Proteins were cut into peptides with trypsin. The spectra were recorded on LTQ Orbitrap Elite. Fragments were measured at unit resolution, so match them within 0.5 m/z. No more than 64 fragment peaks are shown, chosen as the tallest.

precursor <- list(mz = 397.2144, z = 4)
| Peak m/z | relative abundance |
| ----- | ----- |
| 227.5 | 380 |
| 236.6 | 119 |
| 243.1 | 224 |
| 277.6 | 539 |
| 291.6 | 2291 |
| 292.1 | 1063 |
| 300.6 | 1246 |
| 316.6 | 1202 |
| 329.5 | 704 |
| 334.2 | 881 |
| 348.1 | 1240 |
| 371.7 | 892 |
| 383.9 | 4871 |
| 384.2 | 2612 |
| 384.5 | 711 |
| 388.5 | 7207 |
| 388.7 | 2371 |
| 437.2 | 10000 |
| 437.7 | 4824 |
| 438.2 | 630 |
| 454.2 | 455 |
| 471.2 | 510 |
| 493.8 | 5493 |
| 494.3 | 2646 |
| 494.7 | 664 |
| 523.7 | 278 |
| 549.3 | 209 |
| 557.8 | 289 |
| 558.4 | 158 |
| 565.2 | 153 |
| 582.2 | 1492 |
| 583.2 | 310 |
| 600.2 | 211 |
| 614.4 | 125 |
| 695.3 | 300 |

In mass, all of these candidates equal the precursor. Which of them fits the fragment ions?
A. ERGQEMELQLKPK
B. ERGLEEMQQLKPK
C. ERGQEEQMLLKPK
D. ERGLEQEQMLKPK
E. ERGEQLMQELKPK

E: ERGEQLMQELKPK. Count the b and y ions that match: 7 for A, 5 for B, 8 for C, 4 for D and 11 for E.

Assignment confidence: secure, 99%
What each peak is:
y5: 614.4
y6²⁺: 371.7
y7²⁺: 437.2
y7³⁺: 292.1
y8²⁺: 493.8
y9²⁺: 557.8
b5: 600.2
b5²⁺: 300.6
b4-H2O: 454.2
b5-H2O: 582.2
b6-H2O: 695.3
b6-H2O²⁺: 348.1